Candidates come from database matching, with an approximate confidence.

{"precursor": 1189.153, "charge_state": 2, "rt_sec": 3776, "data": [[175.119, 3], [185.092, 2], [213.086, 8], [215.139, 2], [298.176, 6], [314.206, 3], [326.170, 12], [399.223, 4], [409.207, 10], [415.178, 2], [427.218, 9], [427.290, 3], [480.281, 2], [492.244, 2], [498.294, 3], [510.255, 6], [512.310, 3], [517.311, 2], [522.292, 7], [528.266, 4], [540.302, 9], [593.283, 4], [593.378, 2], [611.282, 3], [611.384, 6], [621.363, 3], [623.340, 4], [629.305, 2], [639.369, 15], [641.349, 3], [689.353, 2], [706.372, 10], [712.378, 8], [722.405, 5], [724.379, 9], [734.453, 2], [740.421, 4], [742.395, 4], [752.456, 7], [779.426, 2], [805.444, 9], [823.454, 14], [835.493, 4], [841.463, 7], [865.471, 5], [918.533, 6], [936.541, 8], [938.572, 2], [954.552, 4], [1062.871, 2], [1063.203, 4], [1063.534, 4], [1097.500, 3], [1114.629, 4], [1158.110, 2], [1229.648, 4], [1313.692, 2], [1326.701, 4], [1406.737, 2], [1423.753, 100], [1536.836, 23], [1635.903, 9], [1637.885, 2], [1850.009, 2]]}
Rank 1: TTPDITLVLPPDVIQQEASALR
Assignment confidence: firm
Mods: none
Chemical formula: C105H177N27O35
Explained intensity: 71%
Organism: Homo sapiens
Precursor neutral mass: 2376.291 Da
Stretches of unproven order: T1-D4, V13-E17, A18-L21
Peak assignments:
1423.753	y13
1536.836	y14
639.369	int. PDITLV
823.454	b8-H2O
326.170	int. PDI
409.207	int. PPDV
427.218	int. TPDI
540.302	int. PDITL
724.379	b7-H2O
1635.903	y15
712.378	y13(2+)
936.541	b9-H2O
213.086	int. PD
522.292	int. PPDVI
841.463	b8
510.255	b5-H2O
1114.629	y10
1229.648	y11
528.266	b5
954.552	b9
1326.701	y12
742.395	b7
175.119	y1
314.206	int. TLV
427.290	int. ITLV
1406.737	y13-NH3
517.311	y5
1850.009	y17
215.139	int. IT
415.178	b4
629.305	b6
185.092	b2-H2O

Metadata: In terms of species, the sample is from Homo sapiens. Fragmentation: HCD.